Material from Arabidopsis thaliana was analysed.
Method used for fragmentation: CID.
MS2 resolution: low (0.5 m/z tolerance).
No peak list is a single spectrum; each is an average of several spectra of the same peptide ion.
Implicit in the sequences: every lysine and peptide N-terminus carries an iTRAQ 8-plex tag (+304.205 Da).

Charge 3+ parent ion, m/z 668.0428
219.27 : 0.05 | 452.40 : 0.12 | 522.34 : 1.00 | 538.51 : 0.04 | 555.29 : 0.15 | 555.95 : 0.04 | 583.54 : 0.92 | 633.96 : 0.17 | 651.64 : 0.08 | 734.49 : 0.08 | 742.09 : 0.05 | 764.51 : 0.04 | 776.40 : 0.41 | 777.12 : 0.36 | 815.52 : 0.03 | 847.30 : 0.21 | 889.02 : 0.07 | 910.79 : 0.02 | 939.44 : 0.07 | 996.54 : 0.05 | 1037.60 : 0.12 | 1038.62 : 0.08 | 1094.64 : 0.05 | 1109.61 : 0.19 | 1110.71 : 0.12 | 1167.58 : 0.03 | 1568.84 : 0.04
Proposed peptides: {"LFMENGIEELAK": "90%"}
PTMs: only the fixed ones
Formula: C76[13C]14H148N20[15N]2O26S
Calculated monoisotopic mass: 2001.1066 Da
Protein match: Ferredoxin--nitrite reductase, chloroplastic (NIR1, Q39161)
Assigned peaks: 522.34 -> y2 | 555.29 -> b7++ | 764.51 -> y4 | 776.40 -> b11++ | 939.44 -> b5 | 996.54 -> b6 | 1109.61 -> b7 | 1110.71 -> b7 M+1